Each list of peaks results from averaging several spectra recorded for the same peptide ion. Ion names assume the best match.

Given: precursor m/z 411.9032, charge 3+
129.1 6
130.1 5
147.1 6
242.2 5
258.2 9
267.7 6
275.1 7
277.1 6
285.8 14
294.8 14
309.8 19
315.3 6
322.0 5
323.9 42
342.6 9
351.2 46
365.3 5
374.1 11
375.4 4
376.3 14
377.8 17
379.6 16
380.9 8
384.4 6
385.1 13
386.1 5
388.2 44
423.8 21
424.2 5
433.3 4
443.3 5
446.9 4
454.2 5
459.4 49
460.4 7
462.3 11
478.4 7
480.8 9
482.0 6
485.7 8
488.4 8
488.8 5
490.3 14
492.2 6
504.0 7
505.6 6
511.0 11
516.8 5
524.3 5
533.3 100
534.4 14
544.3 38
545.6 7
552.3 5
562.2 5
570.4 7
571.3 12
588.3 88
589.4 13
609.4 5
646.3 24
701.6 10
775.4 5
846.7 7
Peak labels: 147.1 -> y1 +K; 275.1 -> y2 +Q; 459.4 -> y4 +AL; 588.3 -> y5 +E; 294.8 -> y5^2; 701.6 -> y6 +I; 351.2 -> y6^2; 443.3 -> y8^2 +LA; 374.1 -> y10^3 +HP; 462.3 -> b4; 533.3 -> b5 +A; 646.3 -> b6 +I; 323.9 -> b6^2; 775.4 -> b7 +E; 423.8 -> b8^2 +A; 544.3 -> b10^2 +LQ; 571.3 -> y5-NH3; 285.8 -> y5-H2O^2; 377.8 -> y7-H2O^2; 258.2 -> y2-NH3 or b5-H2O^2; 388.2 -> y3 or b7^2; 460.4 -> y4 M+1; 534.4 -> b5 M+1; 589.4 -> y5 M+1
Proposed sequence: NHPLAIEALQK - 99%
Theoretical neutral mass: 1232.6877 Da
Explained intensity: 68%
Source protein: Small ribosomal subunit protein uS5m (mrp5, Q10234)
Protein's organism: Schizosaccharomyces pombe
Residues the ladder does not order: H2-P3

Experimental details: The sample was prepared from Schizosaccharomyces pombe. For these spectra the fragmentation method was CID. Low-resolution MS/MS; allow 0.5 m/z on fragment masses.